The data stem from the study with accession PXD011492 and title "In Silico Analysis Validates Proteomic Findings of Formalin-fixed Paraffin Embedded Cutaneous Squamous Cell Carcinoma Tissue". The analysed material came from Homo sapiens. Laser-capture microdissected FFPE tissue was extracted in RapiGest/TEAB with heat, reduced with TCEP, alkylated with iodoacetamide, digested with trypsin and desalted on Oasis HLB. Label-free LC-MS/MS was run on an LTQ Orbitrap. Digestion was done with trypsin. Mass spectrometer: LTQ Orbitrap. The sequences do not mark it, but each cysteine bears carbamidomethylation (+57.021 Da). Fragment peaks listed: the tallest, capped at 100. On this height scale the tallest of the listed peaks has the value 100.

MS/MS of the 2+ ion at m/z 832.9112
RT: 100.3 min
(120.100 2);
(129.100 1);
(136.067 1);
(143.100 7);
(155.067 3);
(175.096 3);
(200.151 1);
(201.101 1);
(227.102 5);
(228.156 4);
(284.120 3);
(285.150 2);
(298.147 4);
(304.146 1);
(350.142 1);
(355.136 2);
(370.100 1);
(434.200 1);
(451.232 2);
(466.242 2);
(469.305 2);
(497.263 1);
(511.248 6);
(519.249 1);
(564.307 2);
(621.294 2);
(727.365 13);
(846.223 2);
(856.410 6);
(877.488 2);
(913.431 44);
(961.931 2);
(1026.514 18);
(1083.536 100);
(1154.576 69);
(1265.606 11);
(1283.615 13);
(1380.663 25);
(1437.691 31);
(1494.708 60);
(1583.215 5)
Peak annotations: none made
What it could be: unassigned
Observed mass: 1663.808 Da